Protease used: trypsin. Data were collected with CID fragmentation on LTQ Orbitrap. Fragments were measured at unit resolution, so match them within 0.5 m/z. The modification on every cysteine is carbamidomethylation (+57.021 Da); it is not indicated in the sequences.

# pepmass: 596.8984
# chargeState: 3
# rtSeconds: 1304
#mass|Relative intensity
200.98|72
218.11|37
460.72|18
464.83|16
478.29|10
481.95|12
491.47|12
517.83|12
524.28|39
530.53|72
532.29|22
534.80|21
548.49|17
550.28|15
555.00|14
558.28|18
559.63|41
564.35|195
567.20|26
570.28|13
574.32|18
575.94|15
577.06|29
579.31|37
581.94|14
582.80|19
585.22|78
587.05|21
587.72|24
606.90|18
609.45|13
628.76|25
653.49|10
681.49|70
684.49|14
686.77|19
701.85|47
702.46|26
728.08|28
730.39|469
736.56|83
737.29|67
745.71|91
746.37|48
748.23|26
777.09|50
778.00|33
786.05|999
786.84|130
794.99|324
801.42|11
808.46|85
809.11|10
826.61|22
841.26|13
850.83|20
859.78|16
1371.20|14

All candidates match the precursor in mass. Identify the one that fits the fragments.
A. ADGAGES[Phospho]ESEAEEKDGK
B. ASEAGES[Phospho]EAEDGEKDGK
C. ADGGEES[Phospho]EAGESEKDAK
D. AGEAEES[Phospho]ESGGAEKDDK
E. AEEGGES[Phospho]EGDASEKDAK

E, peptide AEEGGES[Phospho]EGDASEKDAK.

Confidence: 0.95
Peak identities: 200.98: b2; 218.11: y2; 559.63: y11-H3PO4++; 564.35: precursor-H3PO4+++; 681.49: y14-H3PO4++; 701.85: y13++; 730.39: y14++; 737.29: b15-H3PO4++; 745.71: y15-H3PO4++; 748.23: y7; 786.05: b15++; 794.99: y15++